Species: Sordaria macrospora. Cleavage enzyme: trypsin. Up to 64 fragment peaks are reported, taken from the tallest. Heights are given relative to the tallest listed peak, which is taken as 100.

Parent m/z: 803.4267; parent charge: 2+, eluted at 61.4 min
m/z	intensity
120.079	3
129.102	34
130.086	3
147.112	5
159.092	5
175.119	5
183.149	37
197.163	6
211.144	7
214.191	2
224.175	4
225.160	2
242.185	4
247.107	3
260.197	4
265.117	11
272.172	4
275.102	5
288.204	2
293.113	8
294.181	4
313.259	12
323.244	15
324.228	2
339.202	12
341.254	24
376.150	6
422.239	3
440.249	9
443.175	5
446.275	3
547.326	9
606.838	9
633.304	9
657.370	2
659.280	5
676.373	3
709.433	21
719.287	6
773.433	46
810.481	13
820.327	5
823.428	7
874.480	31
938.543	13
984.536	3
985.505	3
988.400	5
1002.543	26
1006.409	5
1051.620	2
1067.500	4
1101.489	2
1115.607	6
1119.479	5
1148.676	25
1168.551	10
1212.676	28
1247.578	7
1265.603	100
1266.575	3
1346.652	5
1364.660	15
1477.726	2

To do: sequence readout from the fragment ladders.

Precursor: m/z 803.4267; charge: 2+; neutral mass: 1604.839 Da.

y ladder from the C-terminus, baseline water + proton = 19.018:
y1 147.112: +128.094 = K
y2 260.197: +113.085 = L/I
y3 446.275: +186.078 = W
y4 547.326: +101.051 = T
y5 676.373: +129.047 = E
y6 823.428: +147.055 = F
y8 1067.500: +244.072 = possibly D + E, or M(+15.99) + P (order not shown)
y9 1168.551: +101.051 = T
y10 1265.603: +97.052 = P
y11 1364.660: +99.057 = V
From: last y ion; to: whole peptide (MH+); difference: 241.19 = possibly K + L/I (order not shown)

b series (read from the N-terminus; start 1.007, a proton):
b2 242.185: +241.178 = possibly K + L/I (order not shown)
b3 341.254: +99.069 = V
b 1346.652: +1005.398 = an unassigned stretch
From the end of the b ladder to the whole peptide (MH+, less water): 241.18 = possibly K + L/I (order not shown)

What the steps support is [241.178 Da]VPT[244.072 Da]FETWLK; they leave the rest open. L is written for L/I.

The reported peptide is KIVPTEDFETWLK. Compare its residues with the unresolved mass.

- KI: calculated 241.179, observed 241.178
- ED: calculated 244.070, observed 244.072
The peptide's calculated mass is 1604.845 Da.

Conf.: 0.99
Assigned peaks: 147.112 y1; 260.197 y2; 446.275 y3; 547.326 y4; 676.373 y5; 823.428 y6; 1067.500 y8; 1168.551 y9; 1265.603 y10; 633.304 y10^2+; 1364.660 y11; 242.185 b2; 341.254 b3; 1346.652 b11; 129.102 y1-18; 130.086 y1-17; 1247.578 y10-18; 224.175 b2-18; 225.160 b2-17; 323.244 b3-18; 324.228 b3-17; 214.191 a2; 313.259 a3; 443.175 int(PTED); 719.287 int(PTEDFE); 120.079 imm F; 159.092 imm W
Probably mixed in: EYTPLQTPQLM[Oxidation]LR (2+, m/z 803.42): 175.119 y1; 288.204 y2; 293.113 b2; 773.433 y6; 874.480 y7; 1002.543 y8; 1212.676 y10